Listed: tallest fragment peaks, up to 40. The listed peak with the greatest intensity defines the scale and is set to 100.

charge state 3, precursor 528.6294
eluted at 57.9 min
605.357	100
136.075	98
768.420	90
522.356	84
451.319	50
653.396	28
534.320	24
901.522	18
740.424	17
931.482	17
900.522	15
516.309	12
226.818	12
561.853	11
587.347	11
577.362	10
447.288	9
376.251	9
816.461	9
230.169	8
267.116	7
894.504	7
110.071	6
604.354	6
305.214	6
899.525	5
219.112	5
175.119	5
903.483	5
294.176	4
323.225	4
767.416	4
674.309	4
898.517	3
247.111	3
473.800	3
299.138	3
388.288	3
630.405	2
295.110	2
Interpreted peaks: 451.319 y1, 522.356 y2, 653.396 y3, 816.461 y4, 376.251 b1, 447.288 b2, 534.320 b3, 605.357 b4, 768.420 b5, 931.482 b6, 516.309 b3-H2O, 587.347 b4-H2O, 577.362 a4, 740.424 a5, 903.483 a6, 267.116 int YM-CO, 295.110 int YM, 136.075 immonium Y, 305.214 tag ion
Interpretation: (tmtpro)-AASAYYMAK(tmtpro), probability 0.99
Mods: a TMTpro tag on the N-terminus and a TMTpro tag on K9 | Molecular formula: C60[13C]14H116N12[15N]4O19S | Precursor error: -0.7 ppm | Explained intensity: 82%

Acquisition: The enzyme used for digestion was trypsin. The instrument in this experiment was Orbitrap Fusion Lumos.